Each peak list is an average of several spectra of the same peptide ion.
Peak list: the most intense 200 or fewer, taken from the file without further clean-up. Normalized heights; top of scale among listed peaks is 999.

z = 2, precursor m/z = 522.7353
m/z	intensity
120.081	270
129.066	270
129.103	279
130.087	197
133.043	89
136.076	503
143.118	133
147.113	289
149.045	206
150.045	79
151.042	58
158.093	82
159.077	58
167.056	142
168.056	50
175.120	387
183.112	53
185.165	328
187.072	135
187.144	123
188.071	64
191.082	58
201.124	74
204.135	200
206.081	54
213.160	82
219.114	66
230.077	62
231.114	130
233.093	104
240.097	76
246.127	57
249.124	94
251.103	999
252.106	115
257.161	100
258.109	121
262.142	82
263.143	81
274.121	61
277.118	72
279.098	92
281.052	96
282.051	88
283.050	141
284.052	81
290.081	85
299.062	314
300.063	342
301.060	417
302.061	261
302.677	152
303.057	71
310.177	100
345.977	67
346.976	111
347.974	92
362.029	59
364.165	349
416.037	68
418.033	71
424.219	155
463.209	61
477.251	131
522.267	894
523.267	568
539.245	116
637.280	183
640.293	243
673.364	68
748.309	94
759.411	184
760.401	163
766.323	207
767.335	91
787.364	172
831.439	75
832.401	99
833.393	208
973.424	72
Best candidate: AGEFTDNYK
Reliability: very strong
Modified residues: none
Elemental formula: C46H65N11O17
Calculated monoisotopic mass: 1043.4560 Da
Share of listed intensity explained: 21%
Identified fragments:
120.081,immonium F
129.066,b2
129.103,y1-18
130.087,y1-17
136.076,immonium Y
147.113,y1
240.097,b3-18
258.109,b3
310.177,y2
424.219,y3
539.245,y4
640.293,y5
787.364,y6
973.424,y8

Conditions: This one is from Escherichia coli. Ions fragmented via HCD.